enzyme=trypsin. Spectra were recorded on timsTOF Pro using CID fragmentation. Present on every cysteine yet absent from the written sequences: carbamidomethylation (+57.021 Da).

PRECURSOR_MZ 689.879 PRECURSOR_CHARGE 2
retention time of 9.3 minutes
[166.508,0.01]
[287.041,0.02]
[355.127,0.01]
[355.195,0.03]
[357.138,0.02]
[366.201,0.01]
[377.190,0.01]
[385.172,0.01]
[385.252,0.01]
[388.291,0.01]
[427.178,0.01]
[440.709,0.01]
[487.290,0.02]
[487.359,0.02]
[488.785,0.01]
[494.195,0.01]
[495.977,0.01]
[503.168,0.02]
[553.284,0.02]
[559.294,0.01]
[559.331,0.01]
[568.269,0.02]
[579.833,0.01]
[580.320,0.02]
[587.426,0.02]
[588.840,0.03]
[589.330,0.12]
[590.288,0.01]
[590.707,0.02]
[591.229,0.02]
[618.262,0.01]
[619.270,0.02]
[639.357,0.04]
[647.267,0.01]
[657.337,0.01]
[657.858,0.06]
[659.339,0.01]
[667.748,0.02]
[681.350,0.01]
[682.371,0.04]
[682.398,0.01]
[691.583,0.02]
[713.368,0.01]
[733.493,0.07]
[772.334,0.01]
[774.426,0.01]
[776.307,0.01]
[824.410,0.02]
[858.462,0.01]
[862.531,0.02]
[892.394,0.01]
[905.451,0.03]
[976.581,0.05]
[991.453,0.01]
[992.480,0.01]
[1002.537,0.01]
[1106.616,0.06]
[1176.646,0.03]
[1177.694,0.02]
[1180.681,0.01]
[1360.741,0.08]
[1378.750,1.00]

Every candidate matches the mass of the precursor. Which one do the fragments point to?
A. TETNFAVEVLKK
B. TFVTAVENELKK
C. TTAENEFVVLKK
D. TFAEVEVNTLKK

TTAENEFVVLKK, labeled C. Matching the b and y ions to the spectrum gives 5 for A, 3 for B, 11 for C and 3 for D.

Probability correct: 0.99
Peak annotations:
m/z 385.17: b4-H2O
m/z 388.29: y3
m/z 487.36: y4
m/z 488.79: y8^2
m/z 579.83: y10-H2O^2
m/z 580.32: y10-NH3^2
m/z 588.84: y10^2
m/z 639.36: y11^2
m/z 733.49: y6
m/z 776.31: b7-NH3
m/z 862.53: y7
m/z 892.39: b8
m/z 976.58: y8
m/z 991.45: b9
m/z 1176.65: y10
m/z 1378.75: prec